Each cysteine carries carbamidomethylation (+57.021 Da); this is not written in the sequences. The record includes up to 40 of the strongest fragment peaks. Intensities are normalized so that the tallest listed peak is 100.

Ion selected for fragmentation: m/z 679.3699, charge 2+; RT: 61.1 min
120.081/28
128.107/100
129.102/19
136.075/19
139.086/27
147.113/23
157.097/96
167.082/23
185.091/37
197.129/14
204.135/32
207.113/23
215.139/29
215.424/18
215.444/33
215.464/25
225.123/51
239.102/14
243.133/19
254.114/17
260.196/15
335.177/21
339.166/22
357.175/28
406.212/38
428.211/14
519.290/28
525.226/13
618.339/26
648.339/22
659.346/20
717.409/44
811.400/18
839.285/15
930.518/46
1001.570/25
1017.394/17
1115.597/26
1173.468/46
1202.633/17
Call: [Acetyl]-LSNANVVQETLK
Probability correct: 0.85
Runners-up: other (0.15)
Formula: C58H100N16O21 | Precursor error: +0.3 ppm | Matched intensity: 45% | Bonds covered: 8 of 11 | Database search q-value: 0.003 | From protein: Exodeoxyribonuclease 1 (EXO1, P39875) | Residues: 430-441
Ion assignments:
y1: 147.113
y2: 260.196
y5: 618.339
y6: 717.409
y8: 930.518
y9: 1001.570
y10: 1115.597
y11: 1202.633
b2: 243.133
b3: 357.175
b4: 428.211
y1-H2O: 129.102
b2-H2O: 225.123
b3-H2O: 339.166
b5-NH3: 525.226
a1: 128.107
a2: 215.139

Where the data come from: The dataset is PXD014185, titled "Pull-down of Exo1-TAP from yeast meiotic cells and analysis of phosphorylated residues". Sample organism: Saccharomyces cerevisiae. Sample conditions: strain: VBD2070; material: meiotic cells; genotype: ndt80 deletion, Exo1-TAP, inducible CDC5; treatment: CDC5 induction; time: 8 h 15 min in meiosis (1 h 15 min after CDC5 induction); medium: sporulation medium; extract: Exo1-TAP pull-down, excised gel band. Proteins were subjected to digestion with trypsin. Instrument = Q Exactive HF-X; fragmentation = HCD.